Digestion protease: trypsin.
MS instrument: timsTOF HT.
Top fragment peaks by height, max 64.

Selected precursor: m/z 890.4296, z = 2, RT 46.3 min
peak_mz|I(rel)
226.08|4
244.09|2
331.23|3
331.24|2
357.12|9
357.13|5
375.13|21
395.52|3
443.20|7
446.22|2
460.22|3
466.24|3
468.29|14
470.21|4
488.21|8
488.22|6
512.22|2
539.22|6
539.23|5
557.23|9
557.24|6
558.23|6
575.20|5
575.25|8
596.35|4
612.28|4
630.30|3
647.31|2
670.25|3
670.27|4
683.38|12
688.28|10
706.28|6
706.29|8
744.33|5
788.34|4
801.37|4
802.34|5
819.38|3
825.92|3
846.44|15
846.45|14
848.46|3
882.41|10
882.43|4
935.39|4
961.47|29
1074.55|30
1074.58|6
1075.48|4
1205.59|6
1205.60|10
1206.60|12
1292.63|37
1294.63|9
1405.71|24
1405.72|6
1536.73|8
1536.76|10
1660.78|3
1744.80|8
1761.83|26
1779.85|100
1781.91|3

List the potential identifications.
ENMLSMLDYSQHIAK, 0.99

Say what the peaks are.
mz,ion
226.08,b2-H2O
244.09,b2
331.24,y3
357.12,b3-H2O
375.13,b3
460.22,a4
466.24,internal SQHI
468.29,y4
470.21,b4-H2O
488.22,b4
557.24,b5-H2O
558.23,b5-NH3
575.25,b5
596.35,y5
683.38,y6
688.28,b6-H2O
706.29,b6
801.37,b7-H2O
802.34,b7-NH3
819.38,b7
846.45,y7
961.47,y8
1074.55,y9
1205.60,y10
1206.60,y10 13C
1292.63,y11
1405.71,y12
1536.76,y13
1779.85,precursor

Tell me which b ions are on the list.
b2, b3, b4, b5, b6 and b7.

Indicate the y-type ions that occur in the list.
y3, y4, y5, y6, y7, y8, y9, y10, y11, y12 and y13.

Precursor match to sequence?
The error is +6.5 ppm relative to the theoretical m/z of 890.4238.

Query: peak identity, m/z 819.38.
The ion b7 accounts for m/z 819.38: the first 7 residues (ENMLSML), charge 1+.